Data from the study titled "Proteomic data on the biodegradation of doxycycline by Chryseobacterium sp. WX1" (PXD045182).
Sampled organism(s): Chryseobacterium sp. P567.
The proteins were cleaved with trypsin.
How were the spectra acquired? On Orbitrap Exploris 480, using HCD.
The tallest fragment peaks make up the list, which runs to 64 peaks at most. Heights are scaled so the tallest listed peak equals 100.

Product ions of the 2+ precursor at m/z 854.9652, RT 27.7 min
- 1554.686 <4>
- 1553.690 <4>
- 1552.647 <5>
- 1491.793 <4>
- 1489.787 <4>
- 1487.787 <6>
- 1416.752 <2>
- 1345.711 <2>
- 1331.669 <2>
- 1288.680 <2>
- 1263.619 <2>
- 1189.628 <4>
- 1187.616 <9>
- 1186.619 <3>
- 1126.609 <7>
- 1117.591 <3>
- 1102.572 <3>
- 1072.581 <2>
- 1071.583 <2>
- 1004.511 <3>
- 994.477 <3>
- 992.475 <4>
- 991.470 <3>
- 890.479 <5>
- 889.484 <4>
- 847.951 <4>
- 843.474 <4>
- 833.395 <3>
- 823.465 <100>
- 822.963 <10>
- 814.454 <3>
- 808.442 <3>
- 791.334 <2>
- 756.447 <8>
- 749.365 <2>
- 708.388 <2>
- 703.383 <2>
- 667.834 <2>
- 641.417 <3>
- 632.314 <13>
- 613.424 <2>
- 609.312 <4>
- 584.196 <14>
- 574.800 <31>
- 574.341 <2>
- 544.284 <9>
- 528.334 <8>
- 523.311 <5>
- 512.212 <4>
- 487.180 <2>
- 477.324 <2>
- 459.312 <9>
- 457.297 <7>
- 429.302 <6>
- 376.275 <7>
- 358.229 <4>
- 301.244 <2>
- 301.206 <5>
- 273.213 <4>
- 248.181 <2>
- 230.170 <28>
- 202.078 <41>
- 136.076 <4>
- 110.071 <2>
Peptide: (+229.16)-AGVAIDSVEDM(+15.99)K(+229.16) - very strong
PTMs: a TMT 6/10/11-plex tag on the N-terminus, oxidation on M11 and a TMT 6/10/11-plex tag on K12 | Chemical formula: C67[13C]8H127N15[15N]2O25S | Theoretical neutral mass: 1707.9119 Da | Matched intensity: 30% | Cleavages seen: 10 of 11
Peak assignments: 376.28 [y1] | 523.31 [y2] | 301.21 [b1] | 358.23 [b2] | 457.30 [b3] | 528.33 [b4] | 641.42 [b5] | 756.45 [b6] | 843.47 [b7] | 1071.58 [b9] | 1186.62 [b10] | 459.31 [y2-CH4SO] | 574.34 [y3-CH4SO] | 703.38 [y4-CH4SO] | 749.37 [y4-H2O] | 889.48 [y6-CH4SO] | 1004.51 [y7-CH4SO] | 1117.59 [y8-CH4SO] | 667.83 [y10-NH3²⁺] | 273.21 [a1] | 429.30 [a3] | 613.42 [a5] | 822.96 [prec-CH4SO²⁺] | 230.17 [whole tag] | 1072.58 [b9 M+1]